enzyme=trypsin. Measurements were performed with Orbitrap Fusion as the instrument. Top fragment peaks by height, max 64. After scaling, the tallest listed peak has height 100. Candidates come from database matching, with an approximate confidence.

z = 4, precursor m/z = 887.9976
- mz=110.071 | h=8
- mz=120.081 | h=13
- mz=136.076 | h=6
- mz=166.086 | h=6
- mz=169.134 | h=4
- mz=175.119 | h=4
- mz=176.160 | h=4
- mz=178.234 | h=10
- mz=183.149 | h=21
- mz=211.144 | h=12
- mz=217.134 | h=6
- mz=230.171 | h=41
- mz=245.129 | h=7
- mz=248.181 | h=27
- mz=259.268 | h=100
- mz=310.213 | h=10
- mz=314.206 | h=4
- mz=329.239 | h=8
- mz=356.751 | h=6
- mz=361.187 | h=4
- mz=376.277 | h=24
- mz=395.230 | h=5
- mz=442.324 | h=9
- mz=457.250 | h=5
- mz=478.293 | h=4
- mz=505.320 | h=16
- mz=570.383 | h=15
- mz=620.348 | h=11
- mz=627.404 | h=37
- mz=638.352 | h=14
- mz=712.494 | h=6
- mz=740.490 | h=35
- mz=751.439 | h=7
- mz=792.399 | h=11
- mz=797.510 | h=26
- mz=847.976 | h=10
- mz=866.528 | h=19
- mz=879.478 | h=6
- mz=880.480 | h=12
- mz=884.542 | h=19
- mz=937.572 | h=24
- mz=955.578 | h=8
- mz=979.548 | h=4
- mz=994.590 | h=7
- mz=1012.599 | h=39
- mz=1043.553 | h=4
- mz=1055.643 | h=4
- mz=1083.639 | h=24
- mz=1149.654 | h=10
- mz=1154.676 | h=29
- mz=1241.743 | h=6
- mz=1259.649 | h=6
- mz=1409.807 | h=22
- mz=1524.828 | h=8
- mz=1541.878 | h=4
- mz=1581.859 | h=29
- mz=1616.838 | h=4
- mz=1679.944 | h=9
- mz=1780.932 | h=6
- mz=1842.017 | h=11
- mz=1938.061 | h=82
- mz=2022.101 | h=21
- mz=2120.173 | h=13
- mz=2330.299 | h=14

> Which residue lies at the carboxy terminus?
The residue is lysine (K).

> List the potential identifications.
(+229.16)-VLQGIGSAGAAPIVM(+15.99)PFIGDLFK(+229.16)GDDEK(+229.16)
ID confidence: 0.99

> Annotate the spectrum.
120.081 immonium F, 183.149 internal PI-CO, 211.144 internal PI, 217.134 internal PF-CO, 230.171 cleaved tag, 245.129 internal PF, 310.213 internal PIV, 329.239 b1, 376.277 y1, 442.324 b2, 457.250 internal PIVM(+15.99), 505.320 y2, 570.383 b3, 620.348 y3, 627.404 b4, 712.494 a5, 740.490 b5, 792.399 y5, 797.510 b6, 847.976 y11 2+, 866.528 b7-H2O, 884.542 b7, 937.572 b8-H2O, 955.578 b8, 994.590 b9-H2O, 1012.599 b9, 1043.553 y14 2+, 1055.643 a10, 1083.639 b10, 1149.654 y6, 1154.676 b11, 1409.807 y8, 1524.828 y9, 1581.859 y10, 1842.017 y12, 2022.101 y14-CH4SO

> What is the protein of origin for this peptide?
Bacillibactin exporter (ymfD, O31762), residues 103 to 130.

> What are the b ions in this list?
b1, b2, b3, b4, b5, b6, b7, b8, b9, b10 and b11.

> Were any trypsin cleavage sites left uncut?
The peptide has 1, after K23.